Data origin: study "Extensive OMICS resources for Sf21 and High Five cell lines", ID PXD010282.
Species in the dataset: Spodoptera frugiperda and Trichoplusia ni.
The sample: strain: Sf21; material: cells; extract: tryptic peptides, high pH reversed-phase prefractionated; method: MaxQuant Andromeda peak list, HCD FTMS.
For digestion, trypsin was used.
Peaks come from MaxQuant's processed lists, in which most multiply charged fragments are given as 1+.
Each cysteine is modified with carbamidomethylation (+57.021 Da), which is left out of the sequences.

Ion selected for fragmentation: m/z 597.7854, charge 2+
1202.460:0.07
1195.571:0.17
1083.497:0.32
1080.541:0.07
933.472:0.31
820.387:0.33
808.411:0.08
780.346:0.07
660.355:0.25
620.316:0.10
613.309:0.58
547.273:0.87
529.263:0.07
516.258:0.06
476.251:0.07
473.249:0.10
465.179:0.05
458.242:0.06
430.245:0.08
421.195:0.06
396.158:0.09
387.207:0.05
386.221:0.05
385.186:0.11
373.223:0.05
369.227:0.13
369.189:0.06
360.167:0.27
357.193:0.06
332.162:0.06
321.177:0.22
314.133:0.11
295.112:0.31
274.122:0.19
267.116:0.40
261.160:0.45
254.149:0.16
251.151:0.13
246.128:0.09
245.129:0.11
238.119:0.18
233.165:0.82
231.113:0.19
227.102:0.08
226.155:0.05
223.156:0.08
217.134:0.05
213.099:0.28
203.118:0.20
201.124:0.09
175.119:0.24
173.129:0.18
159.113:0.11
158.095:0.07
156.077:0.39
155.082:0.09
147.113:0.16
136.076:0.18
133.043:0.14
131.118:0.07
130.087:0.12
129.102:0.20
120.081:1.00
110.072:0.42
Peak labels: {"156.077": "y1+", "213.099": "y2+", "360.167": "y3+", "516.258": "y5+", "613.309": "y6+", "295.112": "b2+", "396.158": "b3+", "231.113": "b2-CH4SO+", "332.162": "b3-CH4SO+", "465.179": "b4-H2O+", "267.116": "a2+", "254.149": "internal-VPG", "458.242": "internal-PGVFG", "110.072": "immonium H", "120.081": "immonium F"}
Candidates, best first:
1. M(ox)FTSVPGVFGH (prob. 0.99)
Mods: oxidation on M1; Monoisotopic mass: 1193.5539 Da; Precursor mass error: +1.9 ppm; Matched intensity: 35%; Bond coverage: 7 of 10; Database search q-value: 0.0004; Peptide ends: one end was not made by the enzyme; Residues the ladder does not order: M1-F2, S4-V5, G7-V8